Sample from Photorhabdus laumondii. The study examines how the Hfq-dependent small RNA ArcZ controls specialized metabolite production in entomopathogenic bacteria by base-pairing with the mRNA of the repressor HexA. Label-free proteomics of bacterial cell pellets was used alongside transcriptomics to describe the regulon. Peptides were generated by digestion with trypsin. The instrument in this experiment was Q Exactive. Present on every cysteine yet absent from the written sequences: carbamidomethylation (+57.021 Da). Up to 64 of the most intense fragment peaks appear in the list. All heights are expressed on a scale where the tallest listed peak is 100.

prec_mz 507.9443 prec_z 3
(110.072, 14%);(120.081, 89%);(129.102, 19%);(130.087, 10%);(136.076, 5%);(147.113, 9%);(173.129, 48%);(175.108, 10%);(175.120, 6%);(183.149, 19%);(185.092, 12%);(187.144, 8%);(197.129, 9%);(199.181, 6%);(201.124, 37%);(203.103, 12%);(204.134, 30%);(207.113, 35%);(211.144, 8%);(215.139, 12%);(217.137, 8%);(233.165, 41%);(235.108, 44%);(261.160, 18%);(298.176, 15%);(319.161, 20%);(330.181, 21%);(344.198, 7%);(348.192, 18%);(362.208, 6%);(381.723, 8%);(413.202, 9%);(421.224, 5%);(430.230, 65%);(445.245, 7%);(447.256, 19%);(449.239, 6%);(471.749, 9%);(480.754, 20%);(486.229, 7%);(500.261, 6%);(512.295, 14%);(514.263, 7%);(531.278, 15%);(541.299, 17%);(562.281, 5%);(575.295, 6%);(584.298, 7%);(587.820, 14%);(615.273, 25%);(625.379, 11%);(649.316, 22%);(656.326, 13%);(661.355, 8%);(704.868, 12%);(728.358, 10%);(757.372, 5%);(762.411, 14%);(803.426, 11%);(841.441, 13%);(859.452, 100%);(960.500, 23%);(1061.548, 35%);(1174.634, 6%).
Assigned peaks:
147.113,y1+
204.134,y2+
319.161,y3+
447.256,y4+
562.281,y5+
649.316,y6+
859.452,y8+
430.230,y8++
960.500,y9+
480.754,y9++
1061.548,y10+
531.278,y10++
1174.634,y11+
587.820,y11++
661.355,y12++
704.868,y13++
201.124,b2+
348.192,b3+
129.102,y1-H2O+
130.087,y1-NH3+
841.441,y8-H2O+
421.224,y8-H2O++
471.749,y9-H2O++
330.181,b3-H2O+
173.129,a2+
175.108,internal TT-CO
183.149,internal PL-CO
185.092,internal TT-H2O
187.144,internal LT-CO
197.129,internal LT-H2O
203.103,internal TT
207.113,internal SF-CO
211.144,internal PL
215.139,internal LT
233.165,internal FL-CO
235.108,internal SF
261.160,internal FL
298.176,internal PLS
344.198,internal FLT-H2O
362.208,internal FLT
413.202,internal PLSD
449.239,internal SFLT
541.299,internal PLSDK
656.326,internal PLSDKN[+0.9840]
120.081,immonium F
Candidate: ISFLTTPLSDKN[+0.9840]GK
Confidence: 99%
Formula: C68H112N16O23 | Calculated mass: 1520.8086 Da | Backbone bonds with an ion: 12 of 13 | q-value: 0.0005 | Protein: DNA-binding protein (GPY51_05410, A0A6L9JGT2) | Protein positions: 160-173 | Neutral mass: 1520.811 Da | Order taken from the database: P7-L8